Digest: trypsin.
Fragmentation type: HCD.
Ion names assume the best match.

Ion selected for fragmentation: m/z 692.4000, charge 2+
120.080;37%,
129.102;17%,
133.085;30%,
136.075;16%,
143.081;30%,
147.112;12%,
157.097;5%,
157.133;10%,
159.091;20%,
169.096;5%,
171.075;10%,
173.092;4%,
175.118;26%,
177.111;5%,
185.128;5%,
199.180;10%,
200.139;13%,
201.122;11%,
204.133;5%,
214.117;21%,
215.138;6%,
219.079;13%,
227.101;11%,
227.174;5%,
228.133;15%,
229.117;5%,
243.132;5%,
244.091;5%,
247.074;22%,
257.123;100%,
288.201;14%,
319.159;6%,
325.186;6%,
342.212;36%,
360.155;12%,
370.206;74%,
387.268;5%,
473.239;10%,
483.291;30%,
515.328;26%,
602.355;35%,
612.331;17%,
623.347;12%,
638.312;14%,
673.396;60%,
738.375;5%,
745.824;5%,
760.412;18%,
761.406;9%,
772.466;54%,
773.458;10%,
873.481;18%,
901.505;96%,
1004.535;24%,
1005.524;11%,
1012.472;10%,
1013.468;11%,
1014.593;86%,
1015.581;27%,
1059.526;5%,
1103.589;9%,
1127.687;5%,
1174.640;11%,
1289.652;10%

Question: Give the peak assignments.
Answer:
143.081: b1
175.118: y1
199.180: internal IL-CO
200.139: internal NI-CO
201.122: internal EV-CO
215.138: internal LE-CO
227.174: internal IL
228.133: internal NI
229.117: internal EV
243.132: internal LE
257.123: b2
288.201: y2
342.212: a3
370.206: b3
387.268: y3
483.291: b4
515.328: y5
602.355: y6
612.331: b5
673.396: y7
772.466: y8
901.505: y9
1014.593: y10

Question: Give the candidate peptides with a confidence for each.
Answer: (carb)-VNILEVASGAVLR (prob. 0.99)

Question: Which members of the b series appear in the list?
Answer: b1, b2, b3, b4 and b5.

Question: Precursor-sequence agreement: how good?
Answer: The deviation from the calculated m/z of 692.4014 is -2.0 ppm.

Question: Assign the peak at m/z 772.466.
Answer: What appears at m/z 772.466 is y8, namely the last 8 residues (VASGAVLR), charge 1+.

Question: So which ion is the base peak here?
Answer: m/z 257.123 is due to b2, that is, the first 2 residues (VN), charge 1+.